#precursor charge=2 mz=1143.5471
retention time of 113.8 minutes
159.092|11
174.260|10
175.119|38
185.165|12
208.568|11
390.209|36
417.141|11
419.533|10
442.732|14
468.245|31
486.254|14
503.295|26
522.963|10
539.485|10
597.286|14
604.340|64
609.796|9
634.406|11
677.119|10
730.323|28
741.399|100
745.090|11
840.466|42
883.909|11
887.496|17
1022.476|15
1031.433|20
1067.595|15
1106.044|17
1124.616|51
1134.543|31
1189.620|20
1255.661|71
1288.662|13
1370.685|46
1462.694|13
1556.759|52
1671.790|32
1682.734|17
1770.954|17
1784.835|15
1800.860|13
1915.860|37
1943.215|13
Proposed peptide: ELKDEDWDMGNIVHTLTNR (prob. 0.99)
Modifications: none
Chemical formula: C97H152N28O34S
Theoretical neutral mass: 2285.0746 Da
Precursor error: +2.2 ppm
Intensity explained: 75%
Protein's organism: Dicentrarchus labrax
What each peak is: 159.092 imm W; 175.119 y1; 390.209 y3; 417.141 int(DWD); 468.245 b4-H2O; 486.254 b4; 503.295 y4; 597.286 b5-H2O; 604.340 y5; 730.323 b6; 741.399 y6; 840.466 y7; 1022.476 y17^2; 1031.433 b8; 1067.595 y9; 1124.616 y10; 1134.543 prec-H2O^2; 1255.661 y11; 1370.685 y12; 1556.759 y13; 1671.790 y14; 1682.734 b14; 1915.860 y16

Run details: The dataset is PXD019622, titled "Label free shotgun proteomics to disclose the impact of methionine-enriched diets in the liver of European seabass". Organism(s): Dicentrarchus labrax. Sample conditions: material: liver; time: 85 days of feeding. Digested with trypsin. Note that the instrument was Q Exactive.